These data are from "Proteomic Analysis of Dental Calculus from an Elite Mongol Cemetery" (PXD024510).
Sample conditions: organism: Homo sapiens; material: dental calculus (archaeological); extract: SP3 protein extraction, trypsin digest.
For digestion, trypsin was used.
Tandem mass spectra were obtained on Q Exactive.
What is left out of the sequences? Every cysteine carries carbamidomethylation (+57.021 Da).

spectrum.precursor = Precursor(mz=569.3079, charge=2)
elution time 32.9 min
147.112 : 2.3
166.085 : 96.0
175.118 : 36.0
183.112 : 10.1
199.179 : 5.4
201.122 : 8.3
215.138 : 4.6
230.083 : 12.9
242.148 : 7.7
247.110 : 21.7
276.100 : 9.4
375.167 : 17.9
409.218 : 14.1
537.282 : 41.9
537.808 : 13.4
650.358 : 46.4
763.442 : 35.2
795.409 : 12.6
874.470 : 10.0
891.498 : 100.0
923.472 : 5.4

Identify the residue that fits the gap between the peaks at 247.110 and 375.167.
The distance between the peaks is 128.057, which fits the residue mass of glutamine (Q), 128.059.

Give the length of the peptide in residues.
Number of residues: 9.

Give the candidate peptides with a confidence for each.
VM(+15.99)QLIQAYR (very high, 99%)

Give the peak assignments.
  891.498 y7
  650.358 y5
  175.118 y1
  763.442 y6
  247.110 b2
  375.167 b3
  409.218 y3
  183.112 b2-64
  874.470 y7-17
  276.100 internal-M(+15.99)Q
  242.148 internal-QL

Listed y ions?
y1, y3, y5, y6 and y7.

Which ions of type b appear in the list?
b2 and b3.

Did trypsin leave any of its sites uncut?
No.

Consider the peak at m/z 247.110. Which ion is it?
m/z 247.110, ion b2, the first 2 residues (VM), charge 1+.